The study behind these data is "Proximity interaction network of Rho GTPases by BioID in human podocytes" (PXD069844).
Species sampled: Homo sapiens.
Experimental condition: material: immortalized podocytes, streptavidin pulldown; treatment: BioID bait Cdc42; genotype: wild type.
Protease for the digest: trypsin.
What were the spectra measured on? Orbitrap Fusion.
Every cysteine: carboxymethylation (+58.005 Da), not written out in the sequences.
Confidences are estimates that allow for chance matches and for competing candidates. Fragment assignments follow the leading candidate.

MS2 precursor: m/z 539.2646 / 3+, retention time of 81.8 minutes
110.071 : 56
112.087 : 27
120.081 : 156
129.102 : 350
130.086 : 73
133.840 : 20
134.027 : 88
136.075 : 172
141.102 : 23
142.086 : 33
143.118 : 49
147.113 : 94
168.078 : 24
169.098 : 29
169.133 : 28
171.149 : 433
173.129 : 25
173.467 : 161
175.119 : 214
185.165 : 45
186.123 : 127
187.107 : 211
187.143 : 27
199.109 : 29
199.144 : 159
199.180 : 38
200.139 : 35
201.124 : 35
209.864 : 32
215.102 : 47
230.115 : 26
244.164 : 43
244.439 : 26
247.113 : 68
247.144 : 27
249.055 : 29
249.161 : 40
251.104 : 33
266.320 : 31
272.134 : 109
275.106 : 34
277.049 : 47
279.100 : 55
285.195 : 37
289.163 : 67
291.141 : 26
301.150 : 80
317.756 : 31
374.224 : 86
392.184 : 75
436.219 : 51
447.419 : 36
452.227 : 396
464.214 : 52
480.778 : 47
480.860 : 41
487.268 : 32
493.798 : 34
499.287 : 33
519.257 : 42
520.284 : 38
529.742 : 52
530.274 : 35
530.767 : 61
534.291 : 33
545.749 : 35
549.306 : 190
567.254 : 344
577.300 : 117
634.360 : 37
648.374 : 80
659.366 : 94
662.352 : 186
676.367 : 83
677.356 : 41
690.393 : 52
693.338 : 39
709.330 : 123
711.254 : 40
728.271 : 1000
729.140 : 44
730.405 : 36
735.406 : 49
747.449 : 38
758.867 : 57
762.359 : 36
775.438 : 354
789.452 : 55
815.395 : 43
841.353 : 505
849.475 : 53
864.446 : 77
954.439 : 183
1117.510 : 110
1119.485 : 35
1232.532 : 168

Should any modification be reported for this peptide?
No modifications to list.

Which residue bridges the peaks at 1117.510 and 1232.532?
Observed 115.022, residue mass 115.027, matched to aspartate (D).

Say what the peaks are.
175.119 [y1], 289.163 [y2], 452.227 [y3], 567.254 [y4], 728.271 [y5], 841.353 [y6], 954.439 [y7], 1117.510 [y8], 1232.532 [y9], 709.330 [y11++], 758.867 [y12++], 199.144 [b2], 499.287 [b5], 662.352 [b6], 775.438 [b7], 272.134 [y2-NH3], 171.149 [a2], 634.360 [a6], 186.123 [internal GK], 247.113 [internal LC-CO], 249.055 [internal CD-CO], 251.104 [internal DY-CO], 275.106 [internal LC], 277.049 [internal CD], 279.100 [internal DY], 285.195 [internal VGK], 301.150 [internal GKD], 392.184 [internal DYL], 464.214 [internal GKDY], 112.087 [Imm-R-NH3], 136.075 [Imm-Y]

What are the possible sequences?
VVGKDYLLCDYNR
Chance of being right: 99%

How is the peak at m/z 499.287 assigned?
The ion b5 gives the peak at m/z 499.287; it corresponds to the first 5 residues (VVGKD), charge 1+.